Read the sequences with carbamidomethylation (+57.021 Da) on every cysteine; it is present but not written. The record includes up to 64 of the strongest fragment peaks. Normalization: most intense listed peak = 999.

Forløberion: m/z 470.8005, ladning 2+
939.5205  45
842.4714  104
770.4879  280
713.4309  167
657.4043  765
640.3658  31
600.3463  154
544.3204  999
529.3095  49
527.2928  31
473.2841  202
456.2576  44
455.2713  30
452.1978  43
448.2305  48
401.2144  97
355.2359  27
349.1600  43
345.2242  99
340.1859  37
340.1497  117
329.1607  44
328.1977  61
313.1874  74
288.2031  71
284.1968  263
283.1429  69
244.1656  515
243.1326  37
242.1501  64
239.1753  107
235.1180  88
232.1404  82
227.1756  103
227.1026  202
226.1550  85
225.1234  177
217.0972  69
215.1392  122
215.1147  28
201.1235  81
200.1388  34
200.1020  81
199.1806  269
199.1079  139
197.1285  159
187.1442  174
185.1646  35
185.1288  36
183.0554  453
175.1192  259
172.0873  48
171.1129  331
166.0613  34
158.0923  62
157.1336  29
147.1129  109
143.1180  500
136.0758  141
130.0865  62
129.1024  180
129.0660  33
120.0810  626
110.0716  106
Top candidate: GLLLAQLGR [confident]
Calculated mass: 939.5866 Da
Precursor mass error: -0.1 ppm
Residues whose order the peaks leave open: G1-L2
Fragment ions: 143.1180 (a(2)), 157.1336 (LA-CO internal), 158.0923 (y(1)-NH3), 171.1129 (b(2)), 175.1192 (y(1)), 185.1288 (LA internal), 199.1806 (LL-CO internal), 200.1020 (AQ internal), 215.1147 (y(2)-NH3), 227.1756 (LL internal), 232.1404 (y(2)), 242.1501 (QL internal), 284.1968 (b(3)), 313.1874 (LAQ internal), 328.1977 (y(3)-NH3), 345.2242 (y(3)), 455.2713 (y(4)-H2O), 456.2576 (y(4)-NH3), 473.2841 (y(4)), 527.2928 (y(5)-NH3), 544.3204 (y(5)), 657.4043 (y(6)), 770.4879 (y(7))

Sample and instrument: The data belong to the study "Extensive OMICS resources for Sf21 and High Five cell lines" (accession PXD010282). Organisms in this study: Spodoptera frugiperda and Trichoplusia ni. The sample: strain: Sf21; material: cells; extract: tryptic peptides, high pH reversed-phase prefractionated; method: MaxQuant Andromeda peak list, HCD FTMS. Proteins were digested with trypsin. Multiply charged fragments may be listed at their singly charged m/z, since the data were charge-deconvoluted.